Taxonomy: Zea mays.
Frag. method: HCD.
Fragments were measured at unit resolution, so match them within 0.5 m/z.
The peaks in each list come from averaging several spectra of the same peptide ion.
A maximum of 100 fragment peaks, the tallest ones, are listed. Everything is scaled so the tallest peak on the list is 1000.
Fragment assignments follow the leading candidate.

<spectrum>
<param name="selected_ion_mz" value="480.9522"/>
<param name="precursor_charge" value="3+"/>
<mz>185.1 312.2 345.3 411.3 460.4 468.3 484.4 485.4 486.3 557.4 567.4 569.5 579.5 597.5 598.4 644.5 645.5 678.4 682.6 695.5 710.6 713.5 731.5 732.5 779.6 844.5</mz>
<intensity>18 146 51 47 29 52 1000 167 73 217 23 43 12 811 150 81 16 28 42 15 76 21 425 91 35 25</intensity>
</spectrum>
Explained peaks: 345.3 y3 +VVK, 460.4 y4 +D, 557.4 y5 +P, 644.5 y6 +S, 731.5 y7 +S, 844.5 y8 +I, 484.4 b4, 597.5 b5 +L, 710.6 b6 +I, 713.5 y7-H2O, 579.5 b5-H2O, 779.6 b7-H2O, 569.5 a5, 485.4 b4 isotope, 645.5 y6 isotope, 732.5 y7 isotope
Shortlist:
* RVIDLISSPDVVK, 0.99
Formula: C64H113N17O20
Monoisotopic mass: 1439.8348 Da
Stretches of unproven order: R1-D4, V11-K13